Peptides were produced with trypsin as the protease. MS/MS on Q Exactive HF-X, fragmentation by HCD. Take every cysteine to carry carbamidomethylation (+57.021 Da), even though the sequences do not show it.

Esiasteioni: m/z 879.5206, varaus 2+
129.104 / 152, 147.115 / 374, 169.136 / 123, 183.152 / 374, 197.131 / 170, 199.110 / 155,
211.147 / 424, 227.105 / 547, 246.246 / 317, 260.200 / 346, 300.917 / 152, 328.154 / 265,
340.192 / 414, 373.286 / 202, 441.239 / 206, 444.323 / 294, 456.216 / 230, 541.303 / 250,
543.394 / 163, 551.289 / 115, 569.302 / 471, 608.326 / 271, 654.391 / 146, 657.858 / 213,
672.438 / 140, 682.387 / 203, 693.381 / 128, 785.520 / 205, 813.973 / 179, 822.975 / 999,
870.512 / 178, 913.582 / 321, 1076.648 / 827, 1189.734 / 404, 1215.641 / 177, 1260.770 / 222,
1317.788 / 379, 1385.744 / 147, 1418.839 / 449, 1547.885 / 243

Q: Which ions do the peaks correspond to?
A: 129.104 -> y1-18; 147.115 -> y1; 183.152 -> a2; 199.110 -> internal PE-28; 211.147 -> b2; 227.105 -> internal PE; 260.200 -> y2; 328.154 -> internal PET; 340.192 -> b3; 373.286 -> y3; 441.239 -> b4; 444.323 -> y4; 456.216 -> internal PETGA; 541.303 -> a6; 543.394 -> y5; 551.289 -> b6-18; 569.302 -> b6; 654.391 -> a7; 672.438 -> y6; 682.387 -> b7; 785.520 -> y7; 813.973 -> y15-18(2+); 822.975 -> y15(2+); 870.512 -> p-18(2+); 913.582 -> y8; 1076.648 -> y9; 1189.734 -> y10; 1215.641 -> b11; 1260.770 -> y11; 1317.788 -> y12; 1385.744 -> b13; 1418.839 -> y13; 1547.885 -> y14

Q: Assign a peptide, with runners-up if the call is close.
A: LPETGALYQLEVALLK
Reliability: firm

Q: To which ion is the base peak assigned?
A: mz=822.975; ion=y15(2+); description=the last 15 residues (PETGALYQLEVALLK), charge 2+

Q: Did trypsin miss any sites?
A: Count: 0.

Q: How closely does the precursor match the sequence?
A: Calculated m/z 879.5060 implies an error of +16.6 ppm.